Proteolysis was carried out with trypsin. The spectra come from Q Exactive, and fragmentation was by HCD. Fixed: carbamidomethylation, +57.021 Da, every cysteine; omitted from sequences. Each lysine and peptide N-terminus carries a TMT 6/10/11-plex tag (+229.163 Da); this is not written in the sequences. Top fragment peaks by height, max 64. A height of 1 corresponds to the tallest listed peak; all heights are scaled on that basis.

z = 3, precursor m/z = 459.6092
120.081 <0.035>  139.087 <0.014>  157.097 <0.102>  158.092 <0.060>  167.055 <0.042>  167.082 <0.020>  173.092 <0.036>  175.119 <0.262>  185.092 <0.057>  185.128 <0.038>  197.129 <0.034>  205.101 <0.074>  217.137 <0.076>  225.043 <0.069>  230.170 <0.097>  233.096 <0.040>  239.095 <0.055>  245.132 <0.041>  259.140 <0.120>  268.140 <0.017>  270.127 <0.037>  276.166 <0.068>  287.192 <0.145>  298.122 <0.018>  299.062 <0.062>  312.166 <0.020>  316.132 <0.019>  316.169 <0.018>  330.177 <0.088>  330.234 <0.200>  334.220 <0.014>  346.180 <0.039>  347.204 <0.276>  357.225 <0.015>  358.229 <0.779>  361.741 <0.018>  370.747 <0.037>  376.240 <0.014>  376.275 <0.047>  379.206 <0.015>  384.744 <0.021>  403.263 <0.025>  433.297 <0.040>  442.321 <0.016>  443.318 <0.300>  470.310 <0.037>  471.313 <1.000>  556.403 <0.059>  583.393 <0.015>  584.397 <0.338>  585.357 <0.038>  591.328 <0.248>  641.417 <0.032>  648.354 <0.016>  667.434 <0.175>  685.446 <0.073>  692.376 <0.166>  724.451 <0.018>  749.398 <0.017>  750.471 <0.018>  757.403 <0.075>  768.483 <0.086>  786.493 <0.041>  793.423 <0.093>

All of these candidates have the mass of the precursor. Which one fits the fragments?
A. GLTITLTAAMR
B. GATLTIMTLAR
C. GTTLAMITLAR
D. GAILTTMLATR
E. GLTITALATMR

D (GAILTTMLATR). Matched b and y ions: 2 for A, 5 for B, 2 for C, 12 for D and 4 for E.

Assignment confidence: firm, 99%
Fragment matches: y1 +R (175.119); y2 +T (276.166); y3 +A (347.204); y5 +ML (591.328); y6 +T (692.376); y7 +T (793.423); b1 +G (287.192); b2 +A (358.229); b3 +I (471.313); b4 +L (584.397); b5 +T (685.446); b6 +T (786.493); y1-NH3 (158.092); y2-NH3 (259.140); y3-NH3 (330.177); b5-H2O (667.434); b6-H2O (768.483); a2 (330.234); a3 (443.318); a4 (556.403); internal-AT (173.092); internal-AI (185.128); internal-TM-CO (205.101); internal-ML-CO (217.137); internal-TM (233.096); internal-ML (245.132); internal-MLA (316.169); internal-TML (346.180); intact tag (230.170)